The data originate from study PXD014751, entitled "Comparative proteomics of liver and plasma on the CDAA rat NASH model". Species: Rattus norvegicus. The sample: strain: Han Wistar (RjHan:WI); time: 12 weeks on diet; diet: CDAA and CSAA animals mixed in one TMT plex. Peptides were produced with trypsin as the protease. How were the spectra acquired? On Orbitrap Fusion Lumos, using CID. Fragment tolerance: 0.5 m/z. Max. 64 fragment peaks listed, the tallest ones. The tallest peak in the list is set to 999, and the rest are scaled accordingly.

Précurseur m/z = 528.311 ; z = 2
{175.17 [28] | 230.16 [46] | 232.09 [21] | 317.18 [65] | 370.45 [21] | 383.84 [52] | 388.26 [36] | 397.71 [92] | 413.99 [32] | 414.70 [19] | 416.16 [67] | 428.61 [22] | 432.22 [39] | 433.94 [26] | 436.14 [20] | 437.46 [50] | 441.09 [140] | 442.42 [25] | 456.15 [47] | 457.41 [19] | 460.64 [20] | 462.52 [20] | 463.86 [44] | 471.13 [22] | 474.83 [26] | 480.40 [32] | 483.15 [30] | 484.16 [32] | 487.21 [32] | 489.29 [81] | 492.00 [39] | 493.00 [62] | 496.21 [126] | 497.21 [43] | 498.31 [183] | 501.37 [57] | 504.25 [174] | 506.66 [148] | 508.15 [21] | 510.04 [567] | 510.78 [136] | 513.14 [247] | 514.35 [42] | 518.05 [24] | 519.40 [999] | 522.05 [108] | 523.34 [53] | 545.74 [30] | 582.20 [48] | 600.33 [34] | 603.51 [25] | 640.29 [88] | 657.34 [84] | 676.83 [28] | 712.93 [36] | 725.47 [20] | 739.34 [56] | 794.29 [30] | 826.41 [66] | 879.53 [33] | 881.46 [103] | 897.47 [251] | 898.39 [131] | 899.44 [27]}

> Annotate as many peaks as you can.
175.17,y(1)
456.15,y(4)
640.29,y(6)
739.34,y(7)
317.18,b(1)
416.16,b(2)
600.33,b(4)
657.34,b(5)
397.71,b(6)^2
881.46,b(7)
388.26,a(2)
501.37,a(3)
519.40,p-18^2

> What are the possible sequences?
1. [TMT6plex]-SVLAGHSR - 0.95

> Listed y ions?
y1, y4, y6 and y7.

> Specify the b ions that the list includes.
b1, b2, b4, b5, b6 and b7.

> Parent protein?
Talin 1 (Tln1, G3V852), residues 1680 to 1687 (not unique: other genes encoding it, 1).

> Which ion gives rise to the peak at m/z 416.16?
Assignment for m/z 416.16: b(2), i.e. the first 2 residues (SV), charge 1+.